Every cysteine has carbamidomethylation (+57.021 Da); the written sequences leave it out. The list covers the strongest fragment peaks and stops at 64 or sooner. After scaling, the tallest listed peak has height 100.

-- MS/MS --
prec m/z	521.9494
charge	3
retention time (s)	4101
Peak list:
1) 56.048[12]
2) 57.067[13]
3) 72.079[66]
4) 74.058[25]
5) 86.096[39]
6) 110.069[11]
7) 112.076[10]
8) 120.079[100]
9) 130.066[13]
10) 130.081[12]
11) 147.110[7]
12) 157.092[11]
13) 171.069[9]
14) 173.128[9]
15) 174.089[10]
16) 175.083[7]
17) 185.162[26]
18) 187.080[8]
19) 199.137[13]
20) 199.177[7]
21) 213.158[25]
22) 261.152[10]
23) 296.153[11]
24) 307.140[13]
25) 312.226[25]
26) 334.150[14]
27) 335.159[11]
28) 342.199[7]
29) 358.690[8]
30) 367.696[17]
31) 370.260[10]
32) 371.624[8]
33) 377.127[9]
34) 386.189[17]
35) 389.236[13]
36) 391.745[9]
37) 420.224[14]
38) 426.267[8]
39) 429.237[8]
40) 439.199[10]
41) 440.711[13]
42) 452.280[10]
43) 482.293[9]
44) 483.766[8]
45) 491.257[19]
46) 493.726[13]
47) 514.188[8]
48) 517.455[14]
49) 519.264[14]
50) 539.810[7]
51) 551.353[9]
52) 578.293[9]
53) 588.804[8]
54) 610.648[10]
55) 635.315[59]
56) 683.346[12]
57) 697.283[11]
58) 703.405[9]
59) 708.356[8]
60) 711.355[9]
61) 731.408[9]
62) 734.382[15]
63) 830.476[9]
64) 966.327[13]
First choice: not identified
Observed mass: 1562.826 Da

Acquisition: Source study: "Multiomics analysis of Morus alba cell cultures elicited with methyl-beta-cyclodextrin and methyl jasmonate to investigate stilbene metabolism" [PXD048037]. Sample from Morus alba. Morus alba cell suspension cultures were elicited with methyl-beta-cyclodextrin plus methyl jasmonate to study stilbene biosynthesis. Elicited and control cultures were sampled over a time course, and label-free proteomics was run at 24, 48 and 72 hours alongside RNA-seq used to reannotate the genome. Conditions of this sample: material: suspension culture cells; extract: total protein, phenol extraction, tryptic digest. Proteins were cut into peptides with trypsin. The measurements used 6550 iFunnel Q-TOF LC/MS as the mass spectrometer and CID for fragmentation.